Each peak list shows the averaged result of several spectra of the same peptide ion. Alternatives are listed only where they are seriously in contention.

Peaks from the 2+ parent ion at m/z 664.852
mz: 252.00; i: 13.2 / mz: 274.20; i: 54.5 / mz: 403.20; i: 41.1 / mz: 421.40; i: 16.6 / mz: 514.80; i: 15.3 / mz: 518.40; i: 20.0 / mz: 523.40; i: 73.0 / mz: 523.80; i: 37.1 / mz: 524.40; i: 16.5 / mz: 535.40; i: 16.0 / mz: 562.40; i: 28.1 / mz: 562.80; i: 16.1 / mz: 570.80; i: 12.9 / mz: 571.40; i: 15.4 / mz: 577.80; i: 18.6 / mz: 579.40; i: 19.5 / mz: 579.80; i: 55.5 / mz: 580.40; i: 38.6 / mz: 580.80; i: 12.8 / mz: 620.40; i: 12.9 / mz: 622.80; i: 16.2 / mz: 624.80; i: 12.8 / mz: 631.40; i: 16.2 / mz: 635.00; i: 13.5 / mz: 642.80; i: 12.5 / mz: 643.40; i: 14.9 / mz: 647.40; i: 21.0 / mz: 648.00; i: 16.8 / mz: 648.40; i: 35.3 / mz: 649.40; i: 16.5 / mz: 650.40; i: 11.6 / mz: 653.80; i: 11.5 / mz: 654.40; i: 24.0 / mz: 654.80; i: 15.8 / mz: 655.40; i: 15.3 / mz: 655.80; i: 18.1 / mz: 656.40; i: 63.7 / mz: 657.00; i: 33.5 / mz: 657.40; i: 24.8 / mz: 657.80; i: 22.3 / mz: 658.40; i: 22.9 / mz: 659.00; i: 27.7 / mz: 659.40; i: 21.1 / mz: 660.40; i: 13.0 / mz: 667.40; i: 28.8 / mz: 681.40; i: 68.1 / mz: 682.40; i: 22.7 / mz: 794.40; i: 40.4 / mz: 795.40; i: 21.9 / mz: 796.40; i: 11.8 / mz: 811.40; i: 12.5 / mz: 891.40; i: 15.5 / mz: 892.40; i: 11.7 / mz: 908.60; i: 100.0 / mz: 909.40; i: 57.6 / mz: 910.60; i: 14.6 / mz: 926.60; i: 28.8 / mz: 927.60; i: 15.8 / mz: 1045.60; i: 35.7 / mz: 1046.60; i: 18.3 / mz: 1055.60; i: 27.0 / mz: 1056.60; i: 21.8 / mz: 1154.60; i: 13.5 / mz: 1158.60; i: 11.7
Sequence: AVLHNIYDEVR
Certainty: confident
Alternatives: nothing close
Modified residues: none
Elemental formula: C59H93N17O18
Backbone bonds with an ion: 9 of 10
Residues the ladder does not order: A1-V2
Marked peaks: y7 = 908.60, y8 2+ = 523.40, y5 = 681.40, y7 iso1 = 909.40, y9 2+ = 579.80, y2 = 274.20, y3 = 403.20, y6 = 794.40, y8 = 1045.60, b6 = 648.40, b8 = 926.60, b9 = 1055.60, y5 iso1 = 682.40, y6 iso1 = 795.40, b9 iso1 = 1056.60, y4 = 518.40, y8 iso1 = 1046.60, parent-H2O 2+ = 655.80, b4 = 421.40, b6 iso1 = 649.40, b6-NH3 = 631.40, b5 = 535.40, b8 iso1 = 927.60, b10 = 1154.60, b7 = 811.40, y9 = 1158.60

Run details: The origin of the sample is Danio rerio. Fragmentation | CID. Fragments were measured at unit resolution, so match them within 0.5 m/z.